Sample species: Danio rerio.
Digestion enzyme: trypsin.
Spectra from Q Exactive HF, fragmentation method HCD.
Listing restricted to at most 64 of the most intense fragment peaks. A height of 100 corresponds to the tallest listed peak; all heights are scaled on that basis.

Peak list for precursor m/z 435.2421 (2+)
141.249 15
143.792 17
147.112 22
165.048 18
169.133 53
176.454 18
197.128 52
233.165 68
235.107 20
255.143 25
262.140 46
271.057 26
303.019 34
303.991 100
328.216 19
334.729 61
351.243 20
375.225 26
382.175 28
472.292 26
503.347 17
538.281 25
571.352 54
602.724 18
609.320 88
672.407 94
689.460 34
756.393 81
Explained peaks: y1 +K 147.112, y2 +D 262.140, y3 +L 375.225, y4 +Y 538.281, y5 +A 609.320, y6 +F 756.393, a2 233.165, internal-FAY 382.175
Candidate: IFAYLDK - secure, 99%
PTMs: none
Formula: C43H64N8O11
Calculated monoisotopic mass: 868.4695 Da
Matched intensity: 35%
Cleavages seen: 6 of 6
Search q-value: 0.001